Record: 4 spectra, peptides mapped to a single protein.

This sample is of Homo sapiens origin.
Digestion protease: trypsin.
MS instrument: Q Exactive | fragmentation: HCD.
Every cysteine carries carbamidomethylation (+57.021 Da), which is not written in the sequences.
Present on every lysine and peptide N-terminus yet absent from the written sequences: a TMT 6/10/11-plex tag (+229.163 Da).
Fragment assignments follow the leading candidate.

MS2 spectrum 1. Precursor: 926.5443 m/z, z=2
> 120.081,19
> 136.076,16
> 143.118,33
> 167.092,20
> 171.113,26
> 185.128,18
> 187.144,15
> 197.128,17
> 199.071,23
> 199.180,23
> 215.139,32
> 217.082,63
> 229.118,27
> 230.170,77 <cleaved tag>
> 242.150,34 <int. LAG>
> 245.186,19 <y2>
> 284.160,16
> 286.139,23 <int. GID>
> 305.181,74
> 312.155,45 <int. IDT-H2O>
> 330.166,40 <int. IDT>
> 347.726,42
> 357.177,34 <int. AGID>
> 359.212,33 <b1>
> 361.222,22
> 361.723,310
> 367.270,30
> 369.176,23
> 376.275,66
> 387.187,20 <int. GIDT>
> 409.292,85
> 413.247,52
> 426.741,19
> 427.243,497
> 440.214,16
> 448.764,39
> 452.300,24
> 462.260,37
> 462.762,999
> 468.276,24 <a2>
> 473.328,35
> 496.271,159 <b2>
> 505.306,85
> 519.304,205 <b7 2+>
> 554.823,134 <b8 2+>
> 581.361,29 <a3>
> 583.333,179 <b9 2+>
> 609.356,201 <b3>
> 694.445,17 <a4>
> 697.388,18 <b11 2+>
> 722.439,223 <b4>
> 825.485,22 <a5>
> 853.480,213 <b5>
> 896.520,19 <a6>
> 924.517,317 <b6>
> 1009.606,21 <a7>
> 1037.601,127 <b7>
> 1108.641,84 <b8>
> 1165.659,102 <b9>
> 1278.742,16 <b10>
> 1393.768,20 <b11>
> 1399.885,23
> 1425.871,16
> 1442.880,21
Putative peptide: EHLLMALAGIDTLLI (confidence 0.99)

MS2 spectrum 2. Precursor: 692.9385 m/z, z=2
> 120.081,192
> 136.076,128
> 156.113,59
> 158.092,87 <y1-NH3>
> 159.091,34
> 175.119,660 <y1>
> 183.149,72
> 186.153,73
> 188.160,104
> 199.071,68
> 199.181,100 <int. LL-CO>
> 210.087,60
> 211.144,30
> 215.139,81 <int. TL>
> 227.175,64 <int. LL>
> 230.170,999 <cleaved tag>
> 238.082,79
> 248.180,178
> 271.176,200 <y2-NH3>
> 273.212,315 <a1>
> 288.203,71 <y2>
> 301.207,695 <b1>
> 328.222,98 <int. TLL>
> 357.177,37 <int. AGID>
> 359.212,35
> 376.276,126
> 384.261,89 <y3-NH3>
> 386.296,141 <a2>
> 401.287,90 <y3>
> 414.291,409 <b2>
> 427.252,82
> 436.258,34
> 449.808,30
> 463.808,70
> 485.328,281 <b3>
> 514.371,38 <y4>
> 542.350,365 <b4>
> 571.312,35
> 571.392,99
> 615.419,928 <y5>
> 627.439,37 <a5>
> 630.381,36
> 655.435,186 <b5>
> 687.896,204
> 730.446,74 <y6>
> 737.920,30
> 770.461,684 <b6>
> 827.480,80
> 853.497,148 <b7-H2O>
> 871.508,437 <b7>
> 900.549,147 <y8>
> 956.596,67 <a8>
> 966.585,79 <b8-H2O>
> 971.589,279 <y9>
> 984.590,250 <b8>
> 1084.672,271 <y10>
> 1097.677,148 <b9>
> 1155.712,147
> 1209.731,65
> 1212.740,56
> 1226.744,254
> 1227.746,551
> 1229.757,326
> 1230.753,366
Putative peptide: ALAGIDTLLIR (confidence 0.99)

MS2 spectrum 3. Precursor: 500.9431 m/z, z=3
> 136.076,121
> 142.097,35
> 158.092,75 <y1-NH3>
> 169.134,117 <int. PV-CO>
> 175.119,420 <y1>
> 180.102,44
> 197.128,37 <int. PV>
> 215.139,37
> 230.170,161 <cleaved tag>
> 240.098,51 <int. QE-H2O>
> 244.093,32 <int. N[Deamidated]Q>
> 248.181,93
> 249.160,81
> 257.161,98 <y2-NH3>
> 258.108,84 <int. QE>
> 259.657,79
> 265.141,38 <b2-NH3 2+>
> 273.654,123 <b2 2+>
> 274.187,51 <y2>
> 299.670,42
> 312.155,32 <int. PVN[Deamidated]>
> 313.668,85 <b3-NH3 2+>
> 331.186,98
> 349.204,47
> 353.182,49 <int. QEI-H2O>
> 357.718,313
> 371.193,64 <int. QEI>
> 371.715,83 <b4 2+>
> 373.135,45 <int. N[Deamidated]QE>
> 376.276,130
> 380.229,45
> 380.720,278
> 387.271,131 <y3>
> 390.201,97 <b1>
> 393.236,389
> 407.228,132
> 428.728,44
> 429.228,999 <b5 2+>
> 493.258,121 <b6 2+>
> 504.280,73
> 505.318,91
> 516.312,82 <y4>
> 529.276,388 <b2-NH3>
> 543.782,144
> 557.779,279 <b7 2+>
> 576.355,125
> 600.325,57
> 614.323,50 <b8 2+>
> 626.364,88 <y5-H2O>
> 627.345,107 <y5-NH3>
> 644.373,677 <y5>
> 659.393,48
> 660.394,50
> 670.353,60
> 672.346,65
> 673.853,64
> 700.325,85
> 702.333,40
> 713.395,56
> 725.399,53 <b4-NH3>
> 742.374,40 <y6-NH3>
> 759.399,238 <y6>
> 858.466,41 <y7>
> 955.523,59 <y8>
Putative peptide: CRPVN[Deamidated]QEIVR (confidence 0.99)

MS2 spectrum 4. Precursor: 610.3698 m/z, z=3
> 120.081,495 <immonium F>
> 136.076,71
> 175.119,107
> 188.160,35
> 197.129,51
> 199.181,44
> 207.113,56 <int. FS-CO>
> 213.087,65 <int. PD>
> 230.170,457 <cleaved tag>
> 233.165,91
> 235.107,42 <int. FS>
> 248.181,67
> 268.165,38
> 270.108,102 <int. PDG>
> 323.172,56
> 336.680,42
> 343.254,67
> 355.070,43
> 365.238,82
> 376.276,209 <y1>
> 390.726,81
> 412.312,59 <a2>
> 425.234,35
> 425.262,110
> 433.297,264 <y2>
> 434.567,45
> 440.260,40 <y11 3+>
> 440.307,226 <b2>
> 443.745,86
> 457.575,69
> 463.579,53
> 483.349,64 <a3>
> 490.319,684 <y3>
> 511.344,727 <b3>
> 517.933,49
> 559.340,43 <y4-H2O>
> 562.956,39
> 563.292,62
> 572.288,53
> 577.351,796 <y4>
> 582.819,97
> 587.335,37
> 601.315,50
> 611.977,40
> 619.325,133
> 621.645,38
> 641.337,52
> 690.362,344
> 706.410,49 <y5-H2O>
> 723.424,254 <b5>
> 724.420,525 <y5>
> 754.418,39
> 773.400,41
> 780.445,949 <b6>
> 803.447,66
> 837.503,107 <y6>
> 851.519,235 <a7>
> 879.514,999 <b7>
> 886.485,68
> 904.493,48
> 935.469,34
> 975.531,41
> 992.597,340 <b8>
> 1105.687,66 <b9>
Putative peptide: PLAPDGVLLFSGGK (confidence 0.99)

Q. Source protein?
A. Basement membrane-specific heparan sulfate proteoglycan core protein (HSPG2, P98160).